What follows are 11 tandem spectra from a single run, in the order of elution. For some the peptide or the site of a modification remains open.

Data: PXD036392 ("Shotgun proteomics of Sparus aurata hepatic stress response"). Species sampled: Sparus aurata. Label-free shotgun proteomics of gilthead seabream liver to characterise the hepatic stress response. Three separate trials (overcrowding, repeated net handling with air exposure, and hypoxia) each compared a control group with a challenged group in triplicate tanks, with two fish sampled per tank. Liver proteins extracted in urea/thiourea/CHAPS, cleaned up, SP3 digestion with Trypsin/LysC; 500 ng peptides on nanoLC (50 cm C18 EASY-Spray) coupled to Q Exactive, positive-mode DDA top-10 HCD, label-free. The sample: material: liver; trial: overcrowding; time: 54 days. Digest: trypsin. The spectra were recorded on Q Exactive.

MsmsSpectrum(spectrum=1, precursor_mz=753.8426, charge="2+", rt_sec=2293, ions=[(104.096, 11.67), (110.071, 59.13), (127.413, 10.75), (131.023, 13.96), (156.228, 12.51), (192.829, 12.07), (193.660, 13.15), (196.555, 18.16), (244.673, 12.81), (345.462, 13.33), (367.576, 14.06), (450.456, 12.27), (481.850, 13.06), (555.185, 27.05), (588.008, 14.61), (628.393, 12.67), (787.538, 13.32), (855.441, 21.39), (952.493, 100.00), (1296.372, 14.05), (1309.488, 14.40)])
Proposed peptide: (ac)-MDEHPGGGGVGAGAPR
Match confidence: 0.60
Competing matches: something else (0.40)
Peak labels:
Imm-H: 110.071
b4: 555.185
y11: 855.441
y12: 952.493

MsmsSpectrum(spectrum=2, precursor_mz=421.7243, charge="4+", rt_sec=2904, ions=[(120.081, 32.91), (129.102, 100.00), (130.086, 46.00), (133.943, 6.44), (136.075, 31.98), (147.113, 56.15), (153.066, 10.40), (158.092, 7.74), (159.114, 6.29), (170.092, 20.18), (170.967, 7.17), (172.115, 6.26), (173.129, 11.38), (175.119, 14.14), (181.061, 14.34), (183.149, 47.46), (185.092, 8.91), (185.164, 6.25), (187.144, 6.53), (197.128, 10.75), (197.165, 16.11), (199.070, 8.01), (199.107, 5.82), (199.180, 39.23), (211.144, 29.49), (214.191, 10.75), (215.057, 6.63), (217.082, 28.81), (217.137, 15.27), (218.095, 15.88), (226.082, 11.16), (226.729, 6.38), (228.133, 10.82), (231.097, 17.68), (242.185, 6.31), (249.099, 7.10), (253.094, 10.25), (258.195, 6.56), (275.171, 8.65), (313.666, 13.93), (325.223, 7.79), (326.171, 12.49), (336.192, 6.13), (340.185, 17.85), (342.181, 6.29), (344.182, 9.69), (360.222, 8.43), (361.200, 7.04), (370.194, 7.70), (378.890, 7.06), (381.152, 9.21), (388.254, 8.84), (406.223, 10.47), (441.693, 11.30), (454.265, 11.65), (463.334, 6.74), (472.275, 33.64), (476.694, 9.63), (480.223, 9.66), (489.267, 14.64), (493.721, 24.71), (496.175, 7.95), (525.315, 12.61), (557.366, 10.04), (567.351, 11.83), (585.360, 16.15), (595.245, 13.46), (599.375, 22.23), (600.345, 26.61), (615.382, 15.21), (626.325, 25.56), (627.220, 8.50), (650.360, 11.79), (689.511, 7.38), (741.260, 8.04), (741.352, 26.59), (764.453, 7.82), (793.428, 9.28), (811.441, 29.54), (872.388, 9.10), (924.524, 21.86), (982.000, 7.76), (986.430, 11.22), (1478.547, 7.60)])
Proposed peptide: KLTEIINMDHENVK
Match confidence: 0.99
Formula: C72H122N20O24S
Error: +1.1 ppm
Bonds covered: 10 of 13
Protein match: Glycerol-3-phosphate dehydrogenase [NAD(+)] (GPD1, A0A671W6R1)
Species: Sparus aurata
Peak labels:
y1-H2O: 129.102
y1-NH3: 130.086
y1: 147.113
a2: 214.191
b2: 242.185
y5++: 313.666
b3-H2O: 325.223
int LTE-H2O: 326.171
int LTE: 344.182
y3: 360.222
int HEN: 381.152
b4-H2O: 454.265
b4: 472.275
y4: 489.267
y8++: 493.721
int DHEN: 496.175
a5: 557.366
b5-H2O: 567.351
b5: 585.360
y5: 626.325
y6: 741.352
y7: 872.388
y8: 986.430

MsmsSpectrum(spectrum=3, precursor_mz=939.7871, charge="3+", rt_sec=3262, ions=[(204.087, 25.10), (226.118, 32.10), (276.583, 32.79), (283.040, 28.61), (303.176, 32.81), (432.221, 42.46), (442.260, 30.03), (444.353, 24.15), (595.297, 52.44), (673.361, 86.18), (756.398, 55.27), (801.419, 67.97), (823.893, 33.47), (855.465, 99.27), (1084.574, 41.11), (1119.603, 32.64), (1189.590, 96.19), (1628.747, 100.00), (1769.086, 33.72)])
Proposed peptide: VRDTGVQVTQGQEDDPQYQQLEQR
Match confidence: 0.90
Formula: C116H185N37O45
Error: +2.5 ppm
Bonds covered: 8 of 23
Protein match: Spectrin beta chain (SPTB, A0A671YX31)
Species: Sparus aurata
Peak labels:
int PQ: 226.118
y2: 303.176
y3: 432.221
y9++: 595.297
y5: 673.361
b7: 756.398
y6: 801.419
b8: 855.465
b10: 1084.574
y9: 1189.590
b15: 1628.747

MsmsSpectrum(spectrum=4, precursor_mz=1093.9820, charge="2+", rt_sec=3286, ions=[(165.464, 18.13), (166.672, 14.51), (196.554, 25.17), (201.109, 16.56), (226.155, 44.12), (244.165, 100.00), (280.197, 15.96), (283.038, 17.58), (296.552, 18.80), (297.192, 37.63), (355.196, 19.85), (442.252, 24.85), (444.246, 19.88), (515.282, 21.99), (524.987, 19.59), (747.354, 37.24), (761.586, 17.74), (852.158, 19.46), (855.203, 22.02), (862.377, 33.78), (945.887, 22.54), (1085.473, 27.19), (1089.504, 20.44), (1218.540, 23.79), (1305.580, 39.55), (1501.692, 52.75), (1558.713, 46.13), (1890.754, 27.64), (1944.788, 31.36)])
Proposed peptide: KPAPEEEMDDC(cam)DAALAAEPK
Match confidence: 0.85
Competing matches: something else (0.15)
Formula: C90H143N23O36S2
Error: -0.6 ppm
Bonds covered: 5 of 19
Protein match: Eukaryotic translation elongation factor 1 gamma (EEF1G, A0A671VRW6)
Species: Sparus aurata
Peak labels:
b2: 226.155
y2: 244.165
b3: 297.192
y3-H2O: 355.196
y4: 444.246
y5: 515.282
y17++: 945.887
p-NH3++: 1085.473
y17: 1890.754
y18-NH3: 1944.788

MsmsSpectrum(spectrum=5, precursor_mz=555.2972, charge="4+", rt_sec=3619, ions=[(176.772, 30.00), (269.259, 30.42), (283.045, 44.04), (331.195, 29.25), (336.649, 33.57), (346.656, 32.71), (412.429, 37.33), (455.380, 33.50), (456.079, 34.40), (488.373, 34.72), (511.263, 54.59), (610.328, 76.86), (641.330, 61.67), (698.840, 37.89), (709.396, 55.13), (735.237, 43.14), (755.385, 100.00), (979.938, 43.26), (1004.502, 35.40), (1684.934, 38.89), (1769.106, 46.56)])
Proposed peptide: RAPDAVVIDSTTRDQAALYR
Match confidence: 0.90
Formula: C94H156N30O32
Error: +4.3 ppm
Bonds covered: 5 of 19
Protein match: Peroxisomal multifunctional enzyme type 2 (HSD17B4, A0A671UV56)
Species: Sparus aurata
Peak labels:
b5: 511.263
b6: 610.328
y11++: 641.330
y12++: 698.840
b7: 709.396
y13++: 755.385

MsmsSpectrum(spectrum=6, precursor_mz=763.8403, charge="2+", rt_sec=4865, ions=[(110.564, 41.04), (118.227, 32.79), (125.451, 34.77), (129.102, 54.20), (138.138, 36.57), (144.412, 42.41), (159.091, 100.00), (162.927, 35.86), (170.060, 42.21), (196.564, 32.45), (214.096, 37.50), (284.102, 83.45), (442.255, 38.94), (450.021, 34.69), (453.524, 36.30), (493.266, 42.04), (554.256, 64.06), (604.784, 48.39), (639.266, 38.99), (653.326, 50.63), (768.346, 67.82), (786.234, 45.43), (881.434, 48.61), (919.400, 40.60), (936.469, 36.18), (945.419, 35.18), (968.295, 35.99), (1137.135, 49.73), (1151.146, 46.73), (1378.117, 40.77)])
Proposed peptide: WNETDLDVSYER
Match confidence: 0.90
Formula: C66H95N17O25
Error: -1.6 ppm
Bonds covered: 4 of 11
Protein match: Protein phosphatase 1, regulatory subunit 13 like (ppp1r13l, A0A671XLK4)
Species: Sparus aurata
Peak labels:
Imm-W: 159.091
b2-NH3: 284.102
y4: 554.256
y10-H2O++: 604.784
y5: 653.326
y6: 768.346
y7: 881.434

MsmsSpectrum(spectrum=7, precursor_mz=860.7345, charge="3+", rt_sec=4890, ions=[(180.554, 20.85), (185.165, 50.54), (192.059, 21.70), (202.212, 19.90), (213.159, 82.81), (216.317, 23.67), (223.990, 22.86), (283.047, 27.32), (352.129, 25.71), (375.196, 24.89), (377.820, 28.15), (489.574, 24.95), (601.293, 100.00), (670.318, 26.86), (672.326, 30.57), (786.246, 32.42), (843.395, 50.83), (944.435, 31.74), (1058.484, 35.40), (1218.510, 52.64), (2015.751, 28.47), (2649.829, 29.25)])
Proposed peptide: IVVTSLC(cam)C(cam)TTNLC(cam)NTGNAPEAER
Match confidence: 0.90
Formula: C103H174N32O39S3
Error: +1.5 ppm
Bonds covered: 8 of 22
Protein match: UPAR/Ly6 domain-containing protein (LOC115567119, A0A671XIT9)
Species: Sparus aurata
Peak labels:
a2: 185.165
b2: 213.159
y3: 375.196
y5: 601.293
y6: 672.326
y8: 843.395
y9: 944.435
y10: 1058.484
y11: 1218.510

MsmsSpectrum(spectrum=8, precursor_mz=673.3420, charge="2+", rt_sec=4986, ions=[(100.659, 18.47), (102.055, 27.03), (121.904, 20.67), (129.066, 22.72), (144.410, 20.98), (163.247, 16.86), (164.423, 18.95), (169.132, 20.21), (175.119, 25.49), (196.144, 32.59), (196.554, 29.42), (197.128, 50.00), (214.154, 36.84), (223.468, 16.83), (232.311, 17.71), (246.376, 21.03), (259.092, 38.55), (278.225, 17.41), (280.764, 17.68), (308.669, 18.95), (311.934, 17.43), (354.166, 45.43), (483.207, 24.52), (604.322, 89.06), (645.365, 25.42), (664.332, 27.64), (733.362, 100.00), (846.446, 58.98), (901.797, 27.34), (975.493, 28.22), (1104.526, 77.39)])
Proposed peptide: QLEELEGAGMLR
Match confidence: 0.99
Formula: C56H96N16O20S
Error: -1.0 ppm
Bonds covered: 6 of 11
Protein match: Crystallin, lambda 1 (CRYL1, A0A671UE50)
Species: Sparus aurata
Peak labels:
Imm-E: 102.055
int GA: 129.066
y1: 175.119
a2: 214.154
int EE: 259.092
b3-NH3: 354.166
b4-NH3: 483.207
y6: 604.322
p-H2O++: 664.332
y7: 733.362
y8: 846.446
y9: 975.493
y10: 1104.526

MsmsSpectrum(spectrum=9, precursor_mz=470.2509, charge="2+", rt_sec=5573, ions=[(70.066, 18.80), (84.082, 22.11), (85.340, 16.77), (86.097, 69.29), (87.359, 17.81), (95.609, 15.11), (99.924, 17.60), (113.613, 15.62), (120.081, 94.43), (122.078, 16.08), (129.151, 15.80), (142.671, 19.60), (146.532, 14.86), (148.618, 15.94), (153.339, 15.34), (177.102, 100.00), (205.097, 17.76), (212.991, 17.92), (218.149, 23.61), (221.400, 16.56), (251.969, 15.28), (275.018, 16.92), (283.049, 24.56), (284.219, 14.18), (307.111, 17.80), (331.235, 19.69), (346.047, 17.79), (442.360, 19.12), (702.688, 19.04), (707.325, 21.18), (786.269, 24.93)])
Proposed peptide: GFADAFLAK
Match confidence: 0.90
Formula: C45H66N10O12
Error: +1.1 ppm
Bonds covered: 3 of 8
Peak labels:
Imm-K-NH3: 84.082
Imm-L/I: 86.097
Imm-F: 120.081
a2: 177.102
b2: 205.097
y2: 218.149
y3: 331.235

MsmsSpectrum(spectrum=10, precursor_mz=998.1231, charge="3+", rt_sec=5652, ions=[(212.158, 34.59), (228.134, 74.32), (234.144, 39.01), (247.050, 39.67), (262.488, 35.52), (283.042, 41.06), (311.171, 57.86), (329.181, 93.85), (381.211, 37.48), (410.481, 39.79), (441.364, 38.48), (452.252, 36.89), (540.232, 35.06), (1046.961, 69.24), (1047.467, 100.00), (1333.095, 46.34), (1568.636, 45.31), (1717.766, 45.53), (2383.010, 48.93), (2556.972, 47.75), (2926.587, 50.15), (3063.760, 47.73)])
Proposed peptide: INTLNQDTPYDYGSVMHYHQYAFSK
Match confidence: 0.90
Formula: C135H190N34O42S
Error: -0.8 ppm
Bonds covered: 7 of 24
Protein match: Metalloendopeptidase (LOC115586111, A0A671X9Q6)
Species: Sparus aurata
Peak labels:
b2: 228.134
y2: 234.144
b3-H2O: 311.171
b3: 329.181
y3: 381.211
y4: 452.252
y17++: 1046.961
y17++ iso1: 1047.467
y14: 1717.766

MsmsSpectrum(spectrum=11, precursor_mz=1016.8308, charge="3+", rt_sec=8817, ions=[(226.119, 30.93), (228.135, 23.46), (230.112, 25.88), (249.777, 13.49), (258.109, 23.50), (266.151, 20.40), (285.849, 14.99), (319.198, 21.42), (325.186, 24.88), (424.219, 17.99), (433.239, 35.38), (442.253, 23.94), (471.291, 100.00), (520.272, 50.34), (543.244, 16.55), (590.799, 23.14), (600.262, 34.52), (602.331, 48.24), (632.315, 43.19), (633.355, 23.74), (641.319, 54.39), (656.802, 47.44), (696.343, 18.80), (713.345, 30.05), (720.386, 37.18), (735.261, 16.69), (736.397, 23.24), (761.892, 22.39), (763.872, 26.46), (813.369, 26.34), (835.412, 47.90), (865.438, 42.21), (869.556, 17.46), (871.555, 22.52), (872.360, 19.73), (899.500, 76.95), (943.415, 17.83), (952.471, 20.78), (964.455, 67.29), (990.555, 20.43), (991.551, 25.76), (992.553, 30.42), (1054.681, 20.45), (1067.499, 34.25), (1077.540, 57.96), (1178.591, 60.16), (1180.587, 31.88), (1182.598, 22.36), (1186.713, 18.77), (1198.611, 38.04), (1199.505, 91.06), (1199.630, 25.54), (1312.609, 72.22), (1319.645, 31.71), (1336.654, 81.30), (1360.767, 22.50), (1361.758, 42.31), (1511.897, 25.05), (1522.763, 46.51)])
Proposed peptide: LAQQDQEEQEILTSVSATLEDSLSNTAK
Match confidence: 0.99
Formula: C126H210N34O53
Error: -2.5 ppm
Bonds covered: 14 of 27
Protein match: MICOS complex subunit MIC60 (IMMT, A0A671VUM2)
Species: Sparus aurata
Peak labels:
y3: 319.198
b4-NH3: 424.219
y4: 433.239
y5: 520.272
y6: 633.355
y7: 720.386
y15++: 761.892
b7: 813.369
y8: 835.412
y9: 964.455
y10: 1077.540
y11: 1178.591
b10: 1199.505
b11: 1312.609
y13-NH3: 1319.645
y13: 1336.654
y15: 1522.763
Likely interfering peptide: DGIHSLLESDLTQLLVNPSDPTVMPLNK/3 at m/z 1016.20, with y4 471.291, y5 602.331, b7 736.397, b8 865.438, y8 899.500, b9 952.471, b10 1067.499, b11 1180.587, y11 1198.611